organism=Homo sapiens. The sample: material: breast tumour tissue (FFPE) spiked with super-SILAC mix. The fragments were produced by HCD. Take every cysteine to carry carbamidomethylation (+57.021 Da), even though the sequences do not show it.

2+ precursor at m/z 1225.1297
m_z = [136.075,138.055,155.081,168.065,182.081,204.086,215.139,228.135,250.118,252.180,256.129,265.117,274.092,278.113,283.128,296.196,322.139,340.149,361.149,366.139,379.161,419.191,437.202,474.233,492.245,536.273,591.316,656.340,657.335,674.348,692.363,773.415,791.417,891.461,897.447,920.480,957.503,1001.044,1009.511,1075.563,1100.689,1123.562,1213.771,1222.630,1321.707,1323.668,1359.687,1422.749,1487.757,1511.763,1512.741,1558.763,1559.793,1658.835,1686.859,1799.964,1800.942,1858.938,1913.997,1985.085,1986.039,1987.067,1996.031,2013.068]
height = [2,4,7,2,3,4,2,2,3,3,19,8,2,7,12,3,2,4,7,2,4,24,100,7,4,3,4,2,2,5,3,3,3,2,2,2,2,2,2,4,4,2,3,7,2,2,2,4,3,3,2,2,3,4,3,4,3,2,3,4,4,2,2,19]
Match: NYTLVTVFGNLHQAQLGGVPGTY, 0.99
Modifications: none
Formula: C112H169N29O33
Calculated monoisotopic mass: 2448.2438 Da
Precursor mass error: +0.4 ppm
Explained intensity: 83%
Cleavages seen: 18 of 22
Observed mass: 2448.245 Da
Residues the ladder does not order: N1-Y2, G9-L11
Peak assignments:
y1	182.08
y2	283.13
y3	340.15
y4	437.20
y5	536.27
y9	891.46
y15	1511.76
y16	1658.84
y18	1858.94
b2	278.11
b3	379.16
b4	492.25
b5	591.32
b6	692.36
b7	791.42
b11	1222.63
b12	1359.69
b13	1487.76
b15	1686.86
b16	1799.96
b18	1914.00
b18²⁺	957.50
b19	2013.07
y2-H2O	265.12
y3-H2O	322.14
y4-H2O	419.19
y13-NH3	1323.67
b3-H2O	361.15
b4-H2O	474.23
b6-H2O	674.35
b7-H2O	773.42
b8-H2O	920.48
b19-NH3	1996.03
b21-NH3²⁺	1075.56
a2	250.12
internal-PG	155.08
internal-TL	215.14
internal-NL	228.14
internal-PGT	256.13
immonium Y	136.08